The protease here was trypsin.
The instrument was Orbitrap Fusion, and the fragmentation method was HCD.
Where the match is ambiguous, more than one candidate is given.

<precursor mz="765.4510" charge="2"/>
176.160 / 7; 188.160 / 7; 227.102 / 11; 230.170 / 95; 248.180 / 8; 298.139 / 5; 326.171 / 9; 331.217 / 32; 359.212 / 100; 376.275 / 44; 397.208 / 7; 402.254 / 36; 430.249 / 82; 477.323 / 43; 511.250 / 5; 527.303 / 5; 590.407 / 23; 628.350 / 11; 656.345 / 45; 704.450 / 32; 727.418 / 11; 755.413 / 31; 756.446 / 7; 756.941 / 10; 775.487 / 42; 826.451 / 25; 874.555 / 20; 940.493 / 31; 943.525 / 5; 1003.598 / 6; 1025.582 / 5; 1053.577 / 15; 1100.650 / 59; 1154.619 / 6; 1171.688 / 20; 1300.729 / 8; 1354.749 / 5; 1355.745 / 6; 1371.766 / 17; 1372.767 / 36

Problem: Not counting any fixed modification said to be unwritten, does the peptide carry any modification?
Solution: Yes; a TMT 6/10/11-plex tag on the N-terminus and a TMT 6/10/11-plex tag on K10.

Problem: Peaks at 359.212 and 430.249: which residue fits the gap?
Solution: A difference of 71.037 is observed; it matches alanine (A), residue mass 71.037.

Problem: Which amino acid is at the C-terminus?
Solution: That is lysine (K).

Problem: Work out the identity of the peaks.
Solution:
int(PE)	227.102
whole tag	230.170
int(APE)	298.139
int(PEV)	326.171
a1	331.217
b1	359.212
y1	376.275
int(APEV)	397.208
a2	402.254
b2	430.249
y2	477.323
int(PEVAN)	511.250
b3	527.303
y3	590.407
a4	628.350
b4	656.345
y4	704.450
a5	727.418
b5	755.413
precursor-H2O++	756.446
precursor-NH3++	756.941
y5	775.487
b6	826.451
y6	874.555
b7	940.493
y7	1003.598
a8	1025.582
b8	1053.577
y8	1100.650
b9	1154.619
y9	1171.688

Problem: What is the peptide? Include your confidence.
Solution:
1) [TMT6plex]-EAPEVANLTK[TMT6plex] | 0.99

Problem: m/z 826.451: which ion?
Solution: The m/z 826.451 peak is b6, meaning the first 6 residues (EAPEVA), charge 1+.

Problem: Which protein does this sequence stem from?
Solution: RNA helicase (Dmel\CG7878, Q7K4L8), residues 238 to 247.

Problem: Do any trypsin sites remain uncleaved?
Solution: Missed sites: 0.

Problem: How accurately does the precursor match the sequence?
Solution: Error in ppm: +0.5 (calculated m/z 765.4506).